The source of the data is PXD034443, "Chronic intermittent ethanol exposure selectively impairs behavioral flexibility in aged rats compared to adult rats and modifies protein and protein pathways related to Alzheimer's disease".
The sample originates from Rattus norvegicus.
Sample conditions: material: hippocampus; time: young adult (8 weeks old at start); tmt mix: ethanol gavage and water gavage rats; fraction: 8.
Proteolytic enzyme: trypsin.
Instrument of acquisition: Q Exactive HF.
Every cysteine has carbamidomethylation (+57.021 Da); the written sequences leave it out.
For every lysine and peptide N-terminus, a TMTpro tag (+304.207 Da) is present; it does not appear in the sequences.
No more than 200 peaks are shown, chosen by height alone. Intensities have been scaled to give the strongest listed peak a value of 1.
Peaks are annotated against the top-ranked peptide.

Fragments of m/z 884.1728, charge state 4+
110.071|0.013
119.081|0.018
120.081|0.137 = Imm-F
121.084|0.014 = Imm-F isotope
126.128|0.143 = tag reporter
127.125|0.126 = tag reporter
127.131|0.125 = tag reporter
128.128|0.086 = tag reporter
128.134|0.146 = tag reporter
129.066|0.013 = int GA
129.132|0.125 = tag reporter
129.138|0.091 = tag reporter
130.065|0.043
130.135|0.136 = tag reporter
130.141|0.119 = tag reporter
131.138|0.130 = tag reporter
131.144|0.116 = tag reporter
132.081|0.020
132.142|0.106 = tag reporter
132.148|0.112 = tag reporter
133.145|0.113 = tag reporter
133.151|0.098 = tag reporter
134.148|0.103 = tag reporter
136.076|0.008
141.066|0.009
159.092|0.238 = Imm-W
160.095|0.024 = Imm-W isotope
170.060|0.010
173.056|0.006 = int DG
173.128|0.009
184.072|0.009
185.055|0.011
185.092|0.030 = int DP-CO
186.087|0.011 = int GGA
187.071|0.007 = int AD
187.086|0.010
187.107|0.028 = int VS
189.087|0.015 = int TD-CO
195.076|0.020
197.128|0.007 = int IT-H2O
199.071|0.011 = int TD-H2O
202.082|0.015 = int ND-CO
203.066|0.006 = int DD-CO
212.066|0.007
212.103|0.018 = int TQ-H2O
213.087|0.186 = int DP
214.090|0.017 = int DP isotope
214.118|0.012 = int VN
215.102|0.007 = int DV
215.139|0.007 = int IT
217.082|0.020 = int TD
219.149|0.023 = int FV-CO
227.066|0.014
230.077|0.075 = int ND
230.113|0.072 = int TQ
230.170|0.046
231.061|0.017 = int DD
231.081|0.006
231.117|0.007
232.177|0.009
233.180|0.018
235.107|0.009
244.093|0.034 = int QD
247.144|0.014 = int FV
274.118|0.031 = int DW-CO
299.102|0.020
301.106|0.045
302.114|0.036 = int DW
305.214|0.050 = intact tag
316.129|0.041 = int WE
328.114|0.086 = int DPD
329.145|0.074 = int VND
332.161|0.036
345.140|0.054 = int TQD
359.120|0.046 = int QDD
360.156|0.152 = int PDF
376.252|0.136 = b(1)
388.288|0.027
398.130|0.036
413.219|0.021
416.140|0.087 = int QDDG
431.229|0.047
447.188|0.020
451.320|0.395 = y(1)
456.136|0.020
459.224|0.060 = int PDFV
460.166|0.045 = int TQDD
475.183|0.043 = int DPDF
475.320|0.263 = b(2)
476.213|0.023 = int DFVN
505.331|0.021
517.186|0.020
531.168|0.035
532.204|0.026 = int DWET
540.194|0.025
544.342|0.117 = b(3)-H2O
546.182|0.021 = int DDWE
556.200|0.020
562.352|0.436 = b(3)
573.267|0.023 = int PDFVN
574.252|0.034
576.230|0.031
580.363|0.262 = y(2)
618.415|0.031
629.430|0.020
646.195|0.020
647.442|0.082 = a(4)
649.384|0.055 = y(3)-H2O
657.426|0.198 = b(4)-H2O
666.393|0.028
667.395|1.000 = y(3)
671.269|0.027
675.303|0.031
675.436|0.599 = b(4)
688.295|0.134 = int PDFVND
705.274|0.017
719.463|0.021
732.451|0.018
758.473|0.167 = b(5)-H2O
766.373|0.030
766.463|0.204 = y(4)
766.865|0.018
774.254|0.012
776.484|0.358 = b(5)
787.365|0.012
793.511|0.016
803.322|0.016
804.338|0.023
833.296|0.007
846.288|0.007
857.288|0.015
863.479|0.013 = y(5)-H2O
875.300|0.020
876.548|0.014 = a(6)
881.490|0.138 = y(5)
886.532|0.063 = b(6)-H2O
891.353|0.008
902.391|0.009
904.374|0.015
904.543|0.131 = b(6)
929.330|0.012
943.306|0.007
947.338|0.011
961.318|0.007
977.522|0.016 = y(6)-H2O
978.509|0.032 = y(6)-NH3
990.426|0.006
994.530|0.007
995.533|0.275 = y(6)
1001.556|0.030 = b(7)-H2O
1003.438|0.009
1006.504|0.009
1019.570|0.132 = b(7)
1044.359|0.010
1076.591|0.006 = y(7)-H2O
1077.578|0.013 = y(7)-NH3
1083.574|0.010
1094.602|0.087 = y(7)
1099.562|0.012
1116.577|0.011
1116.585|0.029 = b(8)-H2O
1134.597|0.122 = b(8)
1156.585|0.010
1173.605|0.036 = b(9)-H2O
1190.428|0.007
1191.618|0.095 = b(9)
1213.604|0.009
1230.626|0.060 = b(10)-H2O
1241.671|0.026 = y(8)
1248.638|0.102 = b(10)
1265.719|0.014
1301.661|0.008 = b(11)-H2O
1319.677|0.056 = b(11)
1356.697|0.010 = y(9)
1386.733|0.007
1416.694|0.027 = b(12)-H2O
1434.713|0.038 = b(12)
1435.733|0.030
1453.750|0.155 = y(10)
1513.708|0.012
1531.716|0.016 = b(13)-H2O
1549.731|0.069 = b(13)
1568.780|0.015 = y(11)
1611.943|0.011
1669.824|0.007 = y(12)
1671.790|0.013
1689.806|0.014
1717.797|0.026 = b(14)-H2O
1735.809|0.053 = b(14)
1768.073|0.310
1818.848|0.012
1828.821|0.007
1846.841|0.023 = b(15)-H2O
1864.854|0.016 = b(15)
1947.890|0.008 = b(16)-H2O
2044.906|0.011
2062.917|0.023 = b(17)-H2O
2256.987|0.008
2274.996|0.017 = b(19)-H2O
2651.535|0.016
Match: AVSITQDDGGADDWETDPDFVNDVSEK - 99%
PTMs: only the fixed ones
Elemental formula: C139[13C]14H231N33[15N]4O58
Calculated monoisotopic mass: 3532.6615 Da
Explained intensity: 85%
Protein match: Src substrate cortactin (Cttn, Q66HL2)
Protein positions: 9-35
Observed mass: 3532.662 Da